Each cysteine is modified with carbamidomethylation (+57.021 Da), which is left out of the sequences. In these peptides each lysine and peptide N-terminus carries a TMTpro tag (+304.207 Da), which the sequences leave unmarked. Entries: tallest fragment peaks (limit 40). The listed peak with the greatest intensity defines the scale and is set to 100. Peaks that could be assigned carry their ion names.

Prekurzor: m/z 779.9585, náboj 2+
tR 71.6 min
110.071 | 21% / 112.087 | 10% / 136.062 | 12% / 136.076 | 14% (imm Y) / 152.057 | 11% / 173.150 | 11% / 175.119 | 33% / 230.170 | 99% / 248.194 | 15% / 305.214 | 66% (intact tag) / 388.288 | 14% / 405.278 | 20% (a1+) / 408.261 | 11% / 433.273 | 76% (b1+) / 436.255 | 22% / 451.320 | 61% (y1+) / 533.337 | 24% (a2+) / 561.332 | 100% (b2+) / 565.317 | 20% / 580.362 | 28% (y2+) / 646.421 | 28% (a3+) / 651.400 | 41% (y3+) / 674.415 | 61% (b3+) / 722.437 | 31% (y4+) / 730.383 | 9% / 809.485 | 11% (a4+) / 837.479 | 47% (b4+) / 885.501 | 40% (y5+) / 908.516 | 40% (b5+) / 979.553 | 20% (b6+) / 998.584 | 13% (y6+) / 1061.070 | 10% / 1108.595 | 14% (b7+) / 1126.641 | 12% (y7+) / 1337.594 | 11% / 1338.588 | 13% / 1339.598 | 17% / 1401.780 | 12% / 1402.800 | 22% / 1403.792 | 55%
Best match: QQIYAAEK, 99%
PTMs: only the fixed ones
Precursor mass error: +0.8 ppm
Explained intensity: 64%
Backbone bonds with an ion: 7 of 7
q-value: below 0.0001
Source protein: Desmoplakin (DSP, P15924)
Location: 2084-2091
Species: Homo sapiens
Neutral mass: 1557.902 Da
Stretches of unproven order: none

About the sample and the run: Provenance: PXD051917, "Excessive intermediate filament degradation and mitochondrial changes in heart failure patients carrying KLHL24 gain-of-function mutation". Sample organism: Homo sapiens. Protease used: trypsin. Mass spectrometer: Orbitrap Exploris 480. Fragmentation method: HCD.